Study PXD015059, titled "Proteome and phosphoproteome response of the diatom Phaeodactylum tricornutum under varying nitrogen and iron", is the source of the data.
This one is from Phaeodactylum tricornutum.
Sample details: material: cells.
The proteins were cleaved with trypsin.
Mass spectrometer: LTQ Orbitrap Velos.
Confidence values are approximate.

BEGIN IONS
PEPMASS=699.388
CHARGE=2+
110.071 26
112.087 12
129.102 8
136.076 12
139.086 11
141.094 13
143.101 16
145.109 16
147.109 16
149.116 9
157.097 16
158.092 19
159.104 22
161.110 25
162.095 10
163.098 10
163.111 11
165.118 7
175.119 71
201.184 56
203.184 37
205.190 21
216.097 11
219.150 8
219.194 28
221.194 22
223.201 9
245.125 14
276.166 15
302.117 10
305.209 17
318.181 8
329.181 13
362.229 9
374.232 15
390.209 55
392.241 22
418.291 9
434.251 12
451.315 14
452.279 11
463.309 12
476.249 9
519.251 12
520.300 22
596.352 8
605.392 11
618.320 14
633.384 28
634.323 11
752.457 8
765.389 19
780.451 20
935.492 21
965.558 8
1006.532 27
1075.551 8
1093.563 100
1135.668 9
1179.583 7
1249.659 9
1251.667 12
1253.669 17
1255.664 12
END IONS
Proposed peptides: {"(itraq8)-SAGLFVEGASR": "99%"}
Mods: an iTRAQ 8-plex tag on the N-terminus
Share of listed intensity explained: 34%
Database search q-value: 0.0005
Measured neutral mass: 1396.761 Da
Order taken from the database: G8-S10
Fragment annotation:
mz,ion
175.119,y(1)
390.209,y(4)
633.384,b(4)
1006.532,y(10)
392.241,b(1)
520.300,b(3)
935.492,y(9)
780.451,b(5)
158.092,y(1)-NH3
765.389,y(7)
618.320,y(6)
245.125,y(2)-NH3
112.087,R-NH3 immonium
519.251,y(5)
605.392,a(4)
216.097,internal-GAS
752.457,a(5)
318.181,internal-GLF